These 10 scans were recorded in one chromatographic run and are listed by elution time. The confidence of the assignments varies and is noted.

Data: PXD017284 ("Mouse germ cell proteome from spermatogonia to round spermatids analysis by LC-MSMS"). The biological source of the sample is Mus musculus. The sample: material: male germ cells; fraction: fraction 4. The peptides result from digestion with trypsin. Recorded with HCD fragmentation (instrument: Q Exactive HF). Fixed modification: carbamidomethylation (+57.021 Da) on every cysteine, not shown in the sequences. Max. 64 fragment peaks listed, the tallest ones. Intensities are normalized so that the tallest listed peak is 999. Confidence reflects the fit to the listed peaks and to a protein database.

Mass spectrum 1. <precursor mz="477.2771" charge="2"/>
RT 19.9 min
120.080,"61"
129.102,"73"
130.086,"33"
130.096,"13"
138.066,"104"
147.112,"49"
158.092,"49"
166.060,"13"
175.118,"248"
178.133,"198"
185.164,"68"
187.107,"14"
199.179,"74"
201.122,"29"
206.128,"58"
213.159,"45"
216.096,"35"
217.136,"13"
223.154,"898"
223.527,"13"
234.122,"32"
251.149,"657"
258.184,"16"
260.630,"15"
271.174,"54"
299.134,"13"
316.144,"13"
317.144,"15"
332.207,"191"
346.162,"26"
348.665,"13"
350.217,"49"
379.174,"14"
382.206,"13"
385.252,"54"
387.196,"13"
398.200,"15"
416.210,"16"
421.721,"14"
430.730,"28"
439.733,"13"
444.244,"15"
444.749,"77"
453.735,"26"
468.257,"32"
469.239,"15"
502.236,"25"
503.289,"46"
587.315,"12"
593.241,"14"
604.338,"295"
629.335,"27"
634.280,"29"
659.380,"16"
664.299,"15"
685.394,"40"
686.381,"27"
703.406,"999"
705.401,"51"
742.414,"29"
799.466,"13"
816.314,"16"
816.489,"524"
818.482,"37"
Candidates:
  HLVTSQIR	very high, 99%
PTMs: none
Molecular formula: C41H72N14O12
Backbone bonds with an ion: 5 of 7
Peak identities:
- y1, 175.118
- y4, 503.289
- y5, 604.338
- y6, 703.406
- y7, 816.489
- b2, 251.149
- b3, 350.217
- y1-NH3, 158.092
- y2-NH3, 271.174
- y5-NH3, 587.315
- y6-H2O, 685.394
- y6-NH3, 686.381
- y7-NH3, 799.466
- b3-H2O, 332.207
- a2, 223.154
- internal LV-CO, 185.164
- internal VT, 201.122
- internal LV, 213.159
- internal SQ, 216.096
- internal TSQ-H2O, 299.134
- internal TSQ, 317.144
- internal VTSQ, 416.210

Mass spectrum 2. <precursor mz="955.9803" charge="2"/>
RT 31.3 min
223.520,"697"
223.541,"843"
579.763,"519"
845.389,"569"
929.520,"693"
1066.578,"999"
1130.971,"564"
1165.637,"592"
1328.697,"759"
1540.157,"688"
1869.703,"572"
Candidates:
  KMEGHYVHAGNILGTQR	high, 90%
PTMs: none
Molecular formula: C82H131N27O24S
Backbone bonds with an ion: 4 of 16
Source protein: Large ribosomal subunit protein bL27m (Mrpl27, Q99N92)
Protein positions: 55-71
Peak identities:
- y9, 929.520
- y10, 1066.578
- y11, 1165.637
- y12, 1328.697
- b7, 845.389

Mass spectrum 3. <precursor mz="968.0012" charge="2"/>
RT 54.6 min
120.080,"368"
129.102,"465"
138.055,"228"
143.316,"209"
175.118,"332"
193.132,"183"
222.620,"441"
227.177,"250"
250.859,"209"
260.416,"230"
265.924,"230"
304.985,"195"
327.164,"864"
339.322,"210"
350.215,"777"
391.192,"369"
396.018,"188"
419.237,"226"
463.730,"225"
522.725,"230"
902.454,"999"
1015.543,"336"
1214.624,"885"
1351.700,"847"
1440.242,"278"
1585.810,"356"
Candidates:
  VLHSFHAQLPVLSDSER	high, 90%
PTMs: none
Molecular formula: C86H135N25O26
Backbone bonds with an ion: 7 of 16
Source protein: Nuclear pore complex protein Nup88 (Nup88, Q8CEC0)
Protein positions: 655-671
Peak identities:
- y1, 175.118
- y3, 391.192
- y8, 902.454
- y9, 1015.543
- y11, 1214.624
- y12, 1351.700
- y14, 1585.810
- b3, 350.215
- b4-H2O, 419.237
- imm. F, 120.080

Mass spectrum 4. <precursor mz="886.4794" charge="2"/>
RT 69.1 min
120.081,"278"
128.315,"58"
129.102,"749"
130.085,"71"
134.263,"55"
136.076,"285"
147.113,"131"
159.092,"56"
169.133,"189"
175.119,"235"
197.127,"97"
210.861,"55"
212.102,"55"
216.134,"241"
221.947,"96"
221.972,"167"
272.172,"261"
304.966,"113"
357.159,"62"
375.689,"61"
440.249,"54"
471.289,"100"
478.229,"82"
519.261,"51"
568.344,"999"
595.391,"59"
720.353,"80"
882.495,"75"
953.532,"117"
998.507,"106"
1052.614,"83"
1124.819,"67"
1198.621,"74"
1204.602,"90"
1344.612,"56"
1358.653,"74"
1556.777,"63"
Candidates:
  SKFDELVASNLPPNLK	very high, 99%
PTMs: none
Molecular formula: C80H130N20O25
Backbone bonds with an ion: 8 of 15
Source protein: Large ribosomal subunit protein mL50 (Mrpl50, Q8VDT9)
Protein positions: 139-154
Peak identities:
- y1, 147.113
- y4, 471.289
- y5, 568.344
- y8, 882.495
- y9, 953.532
- y10, 1052.614
- b2, 216.134
- b4, 478.229
- b6, 720.353
- b11, 1204.602
- y1-H2O, 129.102
- y1-NH3, 130.085
- internal PN, 212.102
- imm. F, 120.081
Probably mixed in: FAPVCSICENPIIPR, 2+, precursor 886.94. Ions: y1 175.119, y2 272.172, y5 595.391, y8 998.507, y10 1198.621, y11 1358.653

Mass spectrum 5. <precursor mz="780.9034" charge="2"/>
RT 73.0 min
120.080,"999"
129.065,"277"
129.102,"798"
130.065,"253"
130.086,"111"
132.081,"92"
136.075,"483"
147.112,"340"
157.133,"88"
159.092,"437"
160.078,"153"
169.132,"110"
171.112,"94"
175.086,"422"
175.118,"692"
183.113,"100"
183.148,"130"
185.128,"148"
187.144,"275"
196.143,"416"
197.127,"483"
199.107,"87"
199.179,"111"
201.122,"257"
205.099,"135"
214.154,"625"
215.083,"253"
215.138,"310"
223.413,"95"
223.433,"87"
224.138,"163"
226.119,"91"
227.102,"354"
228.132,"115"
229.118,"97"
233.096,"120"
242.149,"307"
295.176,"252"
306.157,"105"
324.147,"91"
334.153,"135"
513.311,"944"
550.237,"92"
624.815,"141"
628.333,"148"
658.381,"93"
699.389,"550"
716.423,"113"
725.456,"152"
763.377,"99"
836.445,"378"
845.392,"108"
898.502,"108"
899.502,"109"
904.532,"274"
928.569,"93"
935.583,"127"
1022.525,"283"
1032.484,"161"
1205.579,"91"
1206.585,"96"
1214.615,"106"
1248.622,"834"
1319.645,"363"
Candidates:
  QIAPEWHWPQLR	very high, 99%
PTMs: none
Molecular formula: C74H105N21O17
Backbone bonds with an ion: 7 of 11
Source protein: Diphosphomevalonate decarboxylase (Mvd, Q99JF5)
Protein positions: 186-197
Peak identities:
- y1, 175.118
- y4, 513.311
- y5, 699.389
- y6, 836.445
- y7, 1022.525
- y9, 1248.622
- y9++, 624.815
- y10, 1319.645
- b2, 242.149
- b2-H2O, 224.138
- b3-H2O, 295.176
- b7-NH3, 845.392
- a2, 214.154
- internal PEWH, 550.237
- imm. W, 159.092

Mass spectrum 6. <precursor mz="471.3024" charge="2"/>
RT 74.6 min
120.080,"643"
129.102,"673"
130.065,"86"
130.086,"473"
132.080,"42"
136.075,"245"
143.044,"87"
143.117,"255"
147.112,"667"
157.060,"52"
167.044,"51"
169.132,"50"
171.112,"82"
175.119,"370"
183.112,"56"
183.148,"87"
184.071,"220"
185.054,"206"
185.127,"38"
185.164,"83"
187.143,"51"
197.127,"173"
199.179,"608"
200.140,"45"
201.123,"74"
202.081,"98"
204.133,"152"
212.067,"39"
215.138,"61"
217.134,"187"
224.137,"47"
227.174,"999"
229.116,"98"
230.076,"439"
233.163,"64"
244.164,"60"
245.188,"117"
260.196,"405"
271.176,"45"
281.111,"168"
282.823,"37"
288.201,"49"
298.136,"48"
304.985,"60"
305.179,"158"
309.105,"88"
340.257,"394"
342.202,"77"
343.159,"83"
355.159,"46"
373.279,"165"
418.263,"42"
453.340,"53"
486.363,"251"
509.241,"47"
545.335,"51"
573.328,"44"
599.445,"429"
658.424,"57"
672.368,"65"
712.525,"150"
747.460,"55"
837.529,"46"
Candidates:
  NDILLILK	very high, 99%
PTMs: none
Molecular formula: C44H80N10O12
Backbone bonds with an ion: 6 of 7
Source protein: DNA helicase MCM9 (Mcm9, Q2KHI9)
Protein positions: 23-30
Peak identities:
- y1, 147.112
- y2, 260.196
- y3, 373.279
- y4, 486.363
- y5, 599.445
- y6, 712.525
- b2, 230.076
- b3, 343.159
- y1-H2O, 129.102
- y1-NH3, 130.086
- b2-H2O, 212.067
- a2, 202.081
- internal ILL, 340.257
- internal DIL, 342.202
- internal ILLI, 453.340

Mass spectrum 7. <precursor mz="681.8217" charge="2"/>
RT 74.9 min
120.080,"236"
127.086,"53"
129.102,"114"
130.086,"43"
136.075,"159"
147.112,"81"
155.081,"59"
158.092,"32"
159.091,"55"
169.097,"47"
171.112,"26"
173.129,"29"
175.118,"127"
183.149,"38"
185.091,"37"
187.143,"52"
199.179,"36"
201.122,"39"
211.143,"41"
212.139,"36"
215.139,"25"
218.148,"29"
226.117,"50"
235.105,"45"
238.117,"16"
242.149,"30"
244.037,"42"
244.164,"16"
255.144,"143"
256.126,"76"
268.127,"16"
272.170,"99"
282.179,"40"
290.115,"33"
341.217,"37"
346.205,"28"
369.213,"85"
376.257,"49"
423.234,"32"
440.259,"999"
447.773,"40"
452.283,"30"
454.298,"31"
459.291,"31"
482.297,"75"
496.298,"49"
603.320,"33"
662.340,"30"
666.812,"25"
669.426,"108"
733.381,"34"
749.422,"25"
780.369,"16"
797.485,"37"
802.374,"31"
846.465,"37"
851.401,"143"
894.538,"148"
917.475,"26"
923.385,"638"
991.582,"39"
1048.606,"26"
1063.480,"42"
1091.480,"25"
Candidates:
  AGPPHTCPLCPR	low, 55%
Peak identities:
- y1, 175.118
- y2, 272.170
- y6, 802.374
- b3, 226.117
- b10, 1091.480
- y1-NH3, 158.092
- y2-NH3, 255.144
- a10, 1063.480

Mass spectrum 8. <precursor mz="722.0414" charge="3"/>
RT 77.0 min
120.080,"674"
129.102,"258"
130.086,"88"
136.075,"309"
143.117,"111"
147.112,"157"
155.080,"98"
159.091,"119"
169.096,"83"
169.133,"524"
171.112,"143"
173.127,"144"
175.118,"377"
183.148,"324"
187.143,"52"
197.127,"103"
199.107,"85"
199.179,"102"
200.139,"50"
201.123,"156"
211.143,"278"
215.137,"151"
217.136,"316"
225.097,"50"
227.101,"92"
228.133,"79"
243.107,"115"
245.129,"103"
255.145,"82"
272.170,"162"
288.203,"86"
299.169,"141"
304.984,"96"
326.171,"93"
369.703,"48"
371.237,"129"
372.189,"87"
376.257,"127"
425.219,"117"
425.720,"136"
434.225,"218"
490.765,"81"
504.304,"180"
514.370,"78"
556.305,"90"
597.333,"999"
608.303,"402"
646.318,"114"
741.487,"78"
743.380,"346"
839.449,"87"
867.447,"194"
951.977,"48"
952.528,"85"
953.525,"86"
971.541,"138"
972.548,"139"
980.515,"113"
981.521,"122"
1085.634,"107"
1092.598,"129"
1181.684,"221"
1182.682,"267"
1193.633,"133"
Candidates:
  LMQNFLSHTGPDLIPEVPR	high, 90%
PTMs: none
Molecular formula: C97H154N26O28S
Backbone bonds with an ion: 8 of 18
Source protein: G protein-coupled receptor kinase 6 (Grk6, O70293)
Protein positions: 105-123
Peak identities:
- y1, 175.118
- y2, 272.170
- y3, 371.237
- y5, 597.333
- y5++, 299.169
- y10, 1092.598
- y11, 1193.633
- y15++, 839.449
- b2, 245.129
- y2-NH3, 255.145
- y17-NH3++, 951.977
- a2, 217.136
- internal PDL, 326.171
- imm. F, 120.080

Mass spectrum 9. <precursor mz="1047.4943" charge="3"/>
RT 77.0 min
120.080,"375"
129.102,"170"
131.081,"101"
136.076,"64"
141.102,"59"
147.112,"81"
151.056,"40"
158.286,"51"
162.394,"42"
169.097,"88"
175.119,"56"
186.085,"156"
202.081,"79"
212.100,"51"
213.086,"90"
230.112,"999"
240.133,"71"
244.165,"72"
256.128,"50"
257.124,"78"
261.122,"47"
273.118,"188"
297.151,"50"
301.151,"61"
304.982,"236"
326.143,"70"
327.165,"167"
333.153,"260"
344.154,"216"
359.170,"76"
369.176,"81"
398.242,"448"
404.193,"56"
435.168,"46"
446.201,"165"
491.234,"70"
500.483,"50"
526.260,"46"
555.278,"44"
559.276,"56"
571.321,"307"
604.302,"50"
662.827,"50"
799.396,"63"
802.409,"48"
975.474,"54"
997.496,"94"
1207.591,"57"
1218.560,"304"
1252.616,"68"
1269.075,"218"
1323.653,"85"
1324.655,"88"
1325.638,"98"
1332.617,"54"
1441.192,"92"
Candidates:
  SANAFLTPNCDWNQLRPEVFSTTTQDK	high, 90%
PTMs: only the fixed ones
Molecular formula: C136H206N38O46S
Backbone bonds with an ion: 10 of 26
Source protein: Disks large-associated protein 5 (Dlgap5, Q8K4R9)
Protein positions: 331-357
Peak identities:
- y1, 147.112
- y11, 1252.616
- y16++, 975.474
- y20++, 1218.560
- y21++, 1269.075
- b3, 273.118
- b4, 344.154
- b5, 491.234
- b6, 604.302
- b8, 802.409
- b23++, 1325.638
- y1-H2O, 129.102
- b4-H2O, 326.143
- a2, 131.081
- internal ANA, 257.124
- internal NAF, 333.153
- internal ANAF, 404.193
- imm. F, 120.080

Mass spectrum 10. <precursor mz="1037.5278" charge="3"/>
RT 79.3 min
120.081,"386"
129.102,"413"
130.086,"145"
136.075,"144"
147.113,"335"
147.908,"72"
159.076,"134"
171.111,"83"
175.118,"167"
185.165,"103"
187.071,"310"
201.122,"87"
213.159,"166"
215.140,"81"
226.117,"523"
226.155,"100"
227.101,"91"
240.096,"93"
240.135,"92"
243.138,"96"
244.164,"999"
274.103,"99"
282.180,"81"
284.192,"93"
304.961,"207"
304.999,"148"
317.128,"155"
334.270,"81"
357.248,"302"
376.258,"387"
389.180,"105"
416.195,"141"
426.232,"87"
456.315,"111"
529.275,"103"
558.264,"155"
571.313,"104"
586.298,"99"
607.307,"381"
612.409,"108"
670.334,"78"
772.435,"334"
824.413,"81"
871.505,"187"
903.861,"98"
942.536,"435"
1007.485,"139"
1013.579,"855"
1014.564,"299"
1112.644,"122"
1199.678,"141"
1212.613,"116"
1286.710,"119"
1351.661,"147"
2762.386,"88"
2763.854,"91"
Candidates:
  GEEPQYIQGHLVSADLSSSVAAVCGVVLPK	high, 90%
PTMs: only the fixed ones
Molecular formula: C136H220N36O45S
Backbone bonds with an ion: 14 of 29
Source protein: Midasin (Mdn1, A2ANY6)
Protein positions: 248-277
Peak identities:
- y1, 147.113
- y2, 244.164
- y3, 357.248
- y4, 456.315
- y6, 612.409
- y7, 772.435
- y8, 871.505
- y9, 942.536
- y10, 1013.579
- y11, 1112.644
- y12, 1199.678
- y13, 1286.710
- b2, 187.071
- b12, 1351.661
- y1-H2O, 129.102
- y1-NH3, 130.086
- y2-H2O, 226.155
- a2, 159.076
- internal VA, 171.111
- internal LV-CO, 185.165
- internal LS, 201.122
- internal LV, 213.159
- internal PQ, 226.117
- internal EP, 227.101
- internal SAD, 274.103
- internal VCG, 317.128
- internal PQY, 389.180
- internal VCGV, 416.195
- imm. Y, 136.075